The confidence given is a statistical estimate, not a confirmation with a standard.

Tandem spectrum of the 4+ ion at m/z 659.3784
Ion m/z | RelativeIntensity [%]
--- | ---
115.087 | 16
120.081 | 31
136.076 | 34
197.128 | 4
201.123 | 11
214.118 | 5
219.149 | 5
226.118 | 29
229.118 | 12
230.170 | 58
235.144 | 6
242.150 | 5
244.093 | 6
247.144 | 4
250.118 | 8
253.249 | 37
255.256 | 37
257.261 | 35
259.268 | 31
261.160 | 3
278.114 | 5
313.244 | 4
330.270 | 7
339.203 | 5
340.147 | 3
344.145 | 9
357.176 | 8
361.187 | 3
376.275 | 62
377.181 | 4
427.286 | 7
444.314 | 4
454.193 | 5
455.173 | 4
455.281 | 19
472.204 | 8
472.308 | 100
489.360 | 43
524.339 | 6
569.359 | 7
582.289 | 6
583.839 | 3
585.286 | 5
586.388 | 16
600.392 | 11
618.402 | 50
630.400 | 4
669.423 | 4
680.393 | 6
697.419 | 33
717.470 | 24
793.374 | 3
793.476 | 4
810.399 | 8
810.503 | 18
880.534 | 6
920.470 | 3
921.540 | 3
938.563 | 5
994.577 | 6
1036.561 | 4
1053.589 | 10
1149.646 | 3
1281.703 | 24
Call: (tmt)-KNPQLQDLDIFVNYVEIK(tmt)
How sure: likely, 65%
Next best: K(tmt)NPQLQDLDIFVNYVEIK(tmt) (unlikely, 35%)
Observed mass: 2633.484 Da
Peak labels, assuming the first:
472.308 b2
376.275 y1
230.170 tag ion
618.402 y3
489.360 y2
136.076 imm Y
697.419 b4
120.081 imm F
226.118 internal PQ
1281.703 b9
717.470 y4
455.281 b2-NH3
810.503 b5
229.118 internal DL
600.392 y3-H2O
201.123 internal DL-CO
1053.589 b7
344.145 internal DLD
250.118 internal NY-CO
357.176 internal LQD
472.204 internal QDLD
569.359 b3
330.270 a1
994.577 y6
680.393 b4-NH3
244.093 internal QD
582.289 internal PQLQD
880.534 y5
219.149 internal FV-CO
938.563 b6
214.118 internal VN
242.150 internal QL
278.114 internal NY
339.203 internal PQL
793.476 b5-NH3
669.423 a4
444.314 a2
1036.561 b7-NH3
377.181 internal VNY
247.144 internal FV
921.540 b6-NH3
1149.646 b8-NH3
261.160 internal IF
361.187 internal FVN
583.839 b8^2

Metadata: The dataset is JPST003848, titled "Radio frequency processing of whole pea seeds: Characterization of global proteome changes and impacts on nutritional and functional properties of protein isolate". The sample was obtained from Lathyrus oleraceus subsp. oleraceus. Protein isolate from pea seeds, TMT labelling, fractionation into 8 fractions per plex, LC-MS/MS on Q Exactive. Sample details: material: seed protein isolate. For digestion, trypsin was used. Source instrument: Q Exactive.